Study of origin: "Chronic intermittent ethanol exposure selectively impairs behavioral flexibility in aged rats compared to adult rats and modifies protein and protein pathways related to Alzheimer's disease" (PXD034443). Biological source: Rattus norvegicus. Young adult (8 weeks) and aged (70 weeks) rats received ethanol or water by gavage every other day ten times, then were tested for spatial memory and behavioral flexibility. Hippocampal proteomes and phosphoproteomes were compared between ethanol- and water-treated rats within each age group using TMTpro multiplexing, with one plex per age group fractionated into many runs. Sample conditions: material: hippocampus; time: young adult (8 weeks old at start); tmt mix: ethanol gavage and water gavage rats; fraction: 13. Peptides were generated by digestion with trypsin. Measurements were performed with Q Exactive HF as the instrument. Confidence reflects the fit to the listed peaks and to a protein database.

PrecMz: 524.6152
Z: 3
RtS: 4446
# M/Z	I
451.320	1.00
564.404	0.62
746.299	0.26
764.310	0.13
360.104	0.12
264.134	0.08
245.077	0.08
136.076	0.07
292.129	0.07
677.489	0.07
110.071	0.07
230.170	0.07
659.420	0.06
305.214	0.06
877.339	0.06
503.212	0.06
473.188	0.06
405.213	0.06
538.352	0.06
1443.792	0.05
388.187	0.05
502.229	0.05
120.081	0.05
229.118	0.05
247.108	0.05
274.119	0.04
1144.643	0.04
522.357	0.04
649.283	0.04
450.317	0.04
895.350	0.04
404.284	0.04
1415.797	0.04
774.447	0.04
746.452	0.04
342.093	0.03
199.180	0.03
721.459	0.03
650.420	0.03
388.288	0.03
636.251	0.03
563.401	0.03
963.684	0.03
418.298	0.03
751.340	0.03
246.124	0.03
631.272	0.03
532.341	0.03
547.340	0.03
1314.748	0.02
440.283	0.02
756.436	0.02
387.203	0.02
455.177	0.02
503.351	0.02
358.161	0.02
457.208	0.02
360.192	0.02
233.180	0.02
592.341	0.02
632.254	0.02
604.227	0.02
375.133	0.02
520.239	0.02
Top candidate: QYLDEDMLLK[TMTpro] [0.99]
Modifications: a TMTpro tag on K10
Molecular formula: C64[13C]7H115N13[15N]2O22S
Calculated monoisotopic mass: 1570.8237 Da
Error: +0.0 ppm
Bond coverage: 8 of 9
From protein: Secretogranin-2 (Scg2, P10362)
Species: Rattus norvegicus
Observed mass: 1570.824 Da
Residues whose order the peaks leave open: Q1-Y2
Interpreted peaks:
451.320  y(1)
564.404  y(2)
677.489  y(3)
292.129  b(2)
405.213  b(3)
520.239  b(4)
649.283  b(5)
764.310  b(6)
895.350  b(7)
274.119  b(2)-H2O
387.203  b(3)-H2O
388.187  b(3)-NH3
502.229  b(4)-H2O
503.212  b(4)-NH3
631.272  b(5)-H2O
632.254  b(5)-NH3
746.299  b(6)-H2O
877.339  b(7)-H2O
264.134  a(2)
229.118  int LD
245.077  int DE
342.093  int DED-H2O
358.161  int LDE
360.104  int DED
473.188  int LDED
136.076  immonium Y
305.214  cleaved tag